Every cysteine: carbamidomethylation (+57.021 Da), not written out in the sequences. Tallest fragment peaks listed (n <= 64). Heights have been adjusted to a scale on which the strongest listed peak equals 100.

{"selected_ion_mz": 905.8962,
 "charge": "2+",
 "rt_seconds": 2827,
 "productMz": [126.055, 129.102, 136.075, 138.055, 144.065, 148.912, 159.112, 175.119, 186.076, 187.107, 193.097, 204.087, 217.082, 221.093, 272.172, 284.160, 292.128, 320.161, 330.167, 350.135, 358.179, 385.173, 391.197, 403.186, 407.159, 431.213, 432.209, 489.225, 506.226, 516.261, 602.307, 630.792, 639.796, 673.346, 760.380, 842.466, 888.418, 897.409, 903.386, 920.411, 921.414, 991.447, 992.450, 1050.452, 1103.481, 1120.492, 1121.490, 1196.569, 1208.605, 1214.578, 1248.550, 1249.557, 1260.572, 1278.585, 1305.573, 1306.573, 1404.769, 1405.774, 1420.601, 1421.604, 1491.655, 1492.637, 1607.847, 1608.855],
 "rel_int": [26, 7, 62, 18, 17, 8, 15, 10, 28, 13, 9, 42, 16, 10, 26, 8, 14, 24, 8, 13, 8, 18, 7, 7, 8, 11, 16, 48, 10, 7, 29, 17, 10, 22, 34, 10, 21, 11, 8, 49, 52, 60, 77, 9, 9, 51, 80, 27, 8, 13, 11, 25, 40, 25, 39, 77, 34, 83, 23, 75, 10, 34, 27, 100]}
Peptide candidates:
  VGYADGQEACSALGCPR	99%
Monoisotopic mass: 1809.7774 Da; Intensity explained: 36%; Backbone bonds with an ion: 14 of 16; From protein: Transmembrane protein (TGME49_225320, S8GF26); Residues: 155-171; Taxon: Toxoplasma gondii; Observed mass: 1809.778 Da
Peak assignments: 175.119 y1, 272.172 y2, 432.209 y3, 489.225 y4, 602.307 y5, 673.346 y6, 760.380 y7, 920.411 y8, 991.447 y9, 1120.492 y10, 1248.550 y11, 1305.573 y12, 1420.601 y13, 320.161 b3, 391.197 b4, 506.226 b5, 903.386 y8-17, 129.102 a2, 292.128 int(GYA), 350.135 int(YAD), 407.159 int(GYAD), 136.075 immonium Y, 921.414 y8 isotope

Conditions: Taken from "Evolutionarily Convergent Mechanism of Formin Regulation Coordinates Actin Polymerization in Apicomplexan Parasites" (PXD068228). Sample from Toxoplasma gondii ME49. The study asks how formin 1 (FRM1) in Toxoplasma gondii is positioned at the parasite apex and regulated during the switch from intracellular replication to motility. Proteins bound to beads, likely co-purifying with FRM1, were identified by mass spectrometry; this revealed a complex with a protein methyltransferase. Digestion protease: trypsin. Instrument | Orbitrap Eclipse.